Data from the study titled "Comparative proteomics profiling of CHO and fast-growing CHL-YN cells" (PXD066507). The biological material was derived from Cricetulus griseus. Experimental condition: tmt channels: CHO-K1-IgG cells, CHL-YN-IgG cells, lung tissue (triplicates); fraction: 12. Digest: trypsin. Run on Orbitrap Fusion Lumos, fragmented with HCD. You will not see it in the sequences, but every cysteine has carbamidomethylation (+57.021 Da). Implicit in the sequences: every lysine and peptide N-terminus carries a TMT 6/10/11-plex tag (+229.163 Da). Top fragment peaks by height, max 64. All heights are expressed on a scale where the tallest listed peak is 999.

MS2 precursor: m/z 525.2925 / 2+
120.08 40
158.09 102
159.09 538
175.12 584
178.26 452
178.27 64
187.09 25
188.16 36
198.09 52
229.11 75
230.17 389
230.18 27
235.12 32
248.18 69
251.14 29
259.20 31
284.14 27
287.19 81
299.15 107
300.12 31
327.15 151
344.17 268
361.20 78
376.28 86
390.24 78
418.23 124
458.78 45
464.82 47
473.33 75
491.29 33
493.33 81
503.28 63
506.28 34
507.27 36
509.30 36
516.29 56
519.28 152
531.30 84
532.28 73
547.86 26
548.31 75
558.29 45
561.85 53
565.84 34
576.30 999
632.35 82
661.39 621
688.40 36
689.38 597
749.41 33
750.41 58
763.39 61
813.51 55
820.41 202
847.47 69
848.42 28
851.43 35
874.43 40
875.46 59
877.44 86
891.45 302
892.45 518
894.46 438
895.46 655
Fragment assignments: {"175.12": "y_1", "361.20": "y_2", "531.30": "y_4", "632.35": "y_5", "763.39": "y_6", "287.19": "b_1", "418.23": "b_2", "519.28": "b_3", "576.30": "b_4", "689.38": "b_5", "875.46": "b_6", "158.09": "y_1-NH3", "344.17": "y_2-NH3", "558.29": "b_4-H2O", "259.20": "a_1", "390.24": "a_2", "491.29": "a_3", "548.31": "a_4", "661.39": "a_5", "847.47": "a_6", "516.29": "parent-H2O(2+)", "159.09": "Imm-W", "230.17": "tag ion"}
Top candidate: GMTGIWR, 0.99
Theoretical neutral mass: 1048.5691 Da; Mass error: +1.3 ppm; Share of listed intensity explained: 54%; Bonds covered: 6 of 6; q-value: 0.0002; Measured neutral mass: 1048.570 Da; Order taken from the database: none